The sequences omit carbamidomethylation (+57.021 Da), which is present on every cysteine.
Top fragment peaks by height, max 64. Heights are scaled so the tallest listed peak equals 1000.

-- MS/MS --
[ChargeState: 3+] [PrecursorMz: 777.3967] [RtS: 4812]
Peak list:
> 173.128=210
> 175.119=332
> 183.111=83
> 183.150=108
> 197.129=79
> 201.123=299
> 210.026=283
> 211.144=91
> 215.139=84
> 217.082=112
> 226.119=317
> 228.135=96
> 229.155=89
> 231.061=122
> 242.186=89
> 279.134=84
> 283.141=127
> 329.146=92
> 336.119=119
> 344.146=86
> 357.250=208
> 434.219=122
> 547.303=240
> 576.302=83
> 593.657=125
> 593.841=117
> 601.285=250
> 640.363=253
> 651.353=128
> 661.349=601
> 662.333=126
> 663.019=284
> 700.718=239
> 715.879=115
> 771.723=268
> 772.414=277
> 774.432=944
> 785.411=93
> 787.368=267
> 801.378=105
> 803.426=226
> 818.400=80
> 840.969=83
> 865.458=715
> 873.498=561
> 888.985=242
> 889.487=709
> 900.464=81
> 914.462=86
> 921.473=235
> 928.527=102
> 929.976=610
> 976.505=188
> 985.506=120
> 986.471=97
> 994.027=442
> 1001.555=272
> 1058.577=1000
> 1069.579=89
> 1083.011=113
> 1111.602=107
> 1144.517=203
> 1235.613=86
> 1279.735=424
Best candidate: DDIKEWLEDKGQVLNIQMR
Conf.: near certain
Modifications: none
Share of listed intensity explained: 60%
Backbone bonds with an ion: 16 of 18
Source protein: Lupus La protein (SSB, P05455)
Protein's organism: Homo sapiens
Observed mass: 2329.168 Da
Assigned peaks: 175.119: y1 | 434.219: y3 | 547.303: y4 | 661.349: y5 | 774.432: y6 | 873.498: y7 | 1001.555: y8 | 1058.577: y9 | 593.841: y10++ | 651.353: y11++ | 715.879: y12++ | 772.414: y13++ | 865.458: y14++ | 929.976: y15++ | 994.027: y16++ | 663.019: y16+++ | 700.718: y17+++ | 231.061: b2 | 344.146: b3 | 601.285: b5 | 787.368: b6 | 1144.517: b9 | 921.473: y15-NH3++ | 985.506: y16-NH3++ | 771.723: precursor-NH3+++ | 228.135: internal QV | 242.186: internal IK

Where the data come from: The sample was taken from Homo sapiens. The sample: material: lung tissue; clinical group: lung adenocarcinoma tumor; method: nanoLC-MS/MS, Q Exactive Plus, data-dependent, label-free. The spectra were recorded with HCD fragmentation.